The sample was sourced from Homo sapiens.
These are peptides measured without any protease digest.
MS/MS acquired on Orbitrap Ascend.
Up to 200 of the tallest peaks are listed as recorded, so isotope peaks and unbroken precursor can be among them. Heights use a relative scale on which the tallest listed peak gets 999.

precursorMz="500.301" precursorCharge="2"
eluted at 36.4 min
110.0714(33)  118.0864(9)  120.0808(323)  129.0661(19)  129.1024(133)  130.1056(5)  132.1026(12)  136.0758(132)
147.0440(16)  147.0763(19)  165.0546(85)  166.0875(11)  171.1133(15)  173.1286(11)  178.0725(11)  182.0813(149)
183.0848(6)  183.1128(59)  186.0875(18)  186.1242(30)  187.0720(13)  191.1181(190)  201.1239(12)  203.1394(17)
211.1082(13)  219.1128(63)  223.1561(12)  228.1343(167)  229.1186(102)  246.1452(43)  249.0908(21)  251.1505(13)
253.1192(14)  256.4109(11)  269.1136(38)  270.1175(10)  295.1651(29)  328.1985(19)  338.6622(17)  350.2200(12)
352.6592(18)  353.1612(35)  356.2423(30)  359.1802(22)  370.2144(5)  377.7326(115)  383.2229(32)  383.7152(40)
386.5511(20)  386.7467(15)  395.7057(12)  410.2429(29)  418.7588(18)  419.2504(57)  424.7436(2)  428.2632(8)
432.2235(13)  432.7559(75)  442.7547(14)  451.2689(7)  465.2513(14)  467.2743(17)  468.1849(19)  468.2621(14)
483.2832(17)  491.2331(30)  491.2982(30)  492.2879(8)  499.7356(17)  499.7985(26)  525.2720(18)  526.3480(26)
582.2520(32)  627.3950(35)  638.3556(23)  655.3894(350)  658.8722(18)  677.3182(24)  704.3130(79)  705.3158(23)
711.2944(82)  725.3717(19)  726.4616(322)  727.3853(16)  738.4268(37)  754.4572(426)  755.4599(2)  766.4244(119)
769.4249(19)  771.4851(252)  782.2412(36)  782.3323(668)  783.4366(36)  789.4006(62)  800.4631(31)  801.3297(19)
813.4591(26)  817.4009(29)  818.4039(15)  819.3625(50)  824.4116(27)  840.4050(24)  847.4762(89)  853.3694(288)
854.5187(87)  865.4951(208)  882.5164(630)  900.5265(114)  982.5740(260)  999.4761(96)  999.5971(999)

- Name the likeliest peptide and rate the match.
  AKRIGEVQV - 99%

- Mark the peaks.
  118.0864	y1
183.1128	b2-NH3
228.1343	y2-H2O
229.1186	y2-NH3
246.1452	y2
328.1985	b6++
356.2423	b3
377.7326	b7++
432.7559	b8-H2O++
491.2982	precursor-H2O++
526.3480	b5
627.3950	a6
655.3894	b6
726.4616	a7
754.4572	b7
755.4599	b7 M+1
783.4366	y7-NH3
800.4631	y7
854.5187	a8
865.4951	b8-NH3
882.5164	b8
999.5971	precursor

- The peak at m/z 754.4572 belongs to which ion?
  Assignment for m/z 754.4572: b7, i.e. the first 7 residues (AKRIGEV), charge 1+.